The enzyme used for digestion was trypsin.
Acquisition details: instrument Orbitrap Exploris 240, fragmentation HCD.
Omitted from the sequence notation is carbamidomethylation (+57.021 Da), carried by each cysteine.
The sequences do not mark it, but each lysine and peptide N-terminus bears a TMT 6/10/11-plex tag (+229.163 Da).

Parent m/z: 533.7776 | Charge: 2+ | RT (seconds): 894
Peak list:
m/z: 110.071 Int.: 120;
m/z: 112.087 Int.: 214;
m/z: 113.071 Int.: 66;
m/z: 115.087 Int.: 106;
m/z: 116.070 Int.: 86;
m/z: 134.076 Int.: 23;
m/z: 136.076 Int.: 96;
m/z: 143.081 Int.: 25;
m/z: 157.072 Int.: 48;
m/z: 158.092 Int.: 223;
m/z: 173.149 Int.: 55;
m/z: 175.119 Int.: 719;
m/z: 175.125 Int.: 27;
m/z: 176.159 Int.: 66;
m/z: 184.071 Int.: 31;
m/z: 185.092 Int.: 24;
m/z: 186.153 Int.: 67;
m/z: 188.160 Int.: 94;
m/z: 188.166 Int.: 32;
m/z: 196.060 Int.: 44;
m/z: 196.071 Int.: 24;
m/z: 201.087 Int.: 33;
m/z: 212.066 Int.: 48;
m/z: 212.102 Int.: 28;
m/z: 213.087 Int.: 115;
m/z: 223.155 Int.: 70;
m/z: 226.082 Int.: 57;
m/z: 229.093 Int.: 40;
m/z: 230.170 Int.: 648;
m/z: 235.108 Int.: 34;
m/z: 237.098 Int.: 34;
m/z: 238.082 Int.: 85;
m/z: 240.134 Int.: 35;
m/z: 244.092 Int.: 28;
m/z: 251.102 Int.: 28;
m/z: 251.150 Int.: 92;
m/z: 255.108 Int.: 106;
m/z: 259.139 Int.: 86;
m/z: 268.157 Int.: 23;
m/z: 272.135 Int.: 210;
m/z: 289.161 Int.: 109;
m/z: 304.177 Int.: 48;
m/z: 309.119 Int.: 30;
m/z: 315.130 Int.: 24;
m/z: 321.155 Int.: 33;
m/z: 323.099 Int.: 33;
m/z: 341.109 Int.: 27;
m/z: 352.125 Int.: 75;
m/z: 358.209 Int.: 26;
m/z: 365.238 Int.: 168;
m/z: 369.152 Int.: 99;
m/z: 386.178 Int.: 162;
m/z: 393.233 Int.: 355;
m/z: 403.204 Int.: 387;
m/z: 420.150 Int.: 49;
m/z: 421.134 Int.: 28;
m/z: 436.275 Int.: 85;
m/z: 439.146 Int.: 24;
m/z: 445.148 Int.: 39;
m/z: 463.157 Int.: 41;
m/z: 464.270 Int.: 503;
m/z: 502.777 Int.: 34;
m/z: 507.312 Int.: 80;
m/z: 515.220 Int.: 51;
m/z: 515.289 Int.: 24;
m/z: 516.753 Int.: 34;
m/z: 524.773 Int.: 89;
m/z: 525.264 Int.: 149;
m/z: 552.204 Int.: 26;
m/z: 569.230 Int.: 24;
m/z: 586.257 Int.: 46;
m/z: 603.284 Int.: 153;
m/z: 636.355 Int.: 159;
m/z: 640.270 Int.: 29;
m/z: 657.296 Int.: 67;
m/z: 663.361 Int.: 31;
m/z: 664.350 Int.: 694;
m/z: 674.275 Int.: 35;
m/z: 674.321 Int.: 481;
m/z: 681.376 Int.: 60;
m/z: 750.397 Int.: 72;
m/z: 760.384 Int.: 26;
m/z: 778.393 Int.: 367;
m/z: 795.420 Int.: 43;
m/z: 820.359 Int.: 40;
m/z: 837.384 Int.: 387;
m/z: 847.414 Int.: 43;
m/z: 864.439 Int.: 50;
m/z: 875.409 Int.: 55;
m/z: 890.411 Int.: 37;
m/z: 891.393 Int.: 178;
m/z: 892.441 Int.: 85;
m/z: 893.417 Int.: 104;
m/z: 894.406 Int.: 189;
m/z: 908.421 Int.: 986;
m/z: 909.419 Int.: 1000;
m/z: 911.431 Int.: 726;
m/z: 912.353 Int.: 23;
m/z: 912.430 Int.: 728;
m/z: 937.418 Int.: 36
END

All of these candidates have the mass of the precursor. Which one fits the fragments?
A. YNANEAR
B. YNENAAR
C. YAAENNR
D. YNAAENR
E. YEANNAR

Answer C: YAAENNR. The matched b and y ions number 4 for A, 4 for B, 10 for C, 6 for D and 4 for E.

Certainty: very high, 98%
Identified fragments: 175.119 = y1 +R, 289.161 = y2 +N, 403.204 = y3 +N, 603.284 = y5 +AE, 674.321 = y6 +A, 393.233 = b1 +Y, 464.270 = b2 +A, 664.350 = b4 +AE, 778.393 = b5 +N, 892.441 = b6 +N, 158.092 = y1-NH3, 272.135 = y2-NH3, 386.178 = y3-NH3, 515.220 = y4-NH3, 586.257 = y5-NH3, 657.296 = y6-NH3, 760.384 = b5-H2O, 875.409 = b6-NH3, 365.238 = a1, 436.275 = a2, 507.312 = a3, 636.355 = a4, 750.397 = a5, 864.439 = a6, 524.773 = precursor-H2O^2, 525.264 = precursor-NH3^2, 315.130 = internal AEN, 112.087 = immonium R-NH3, 136.076 = immonium Y, 230.170 = tag ion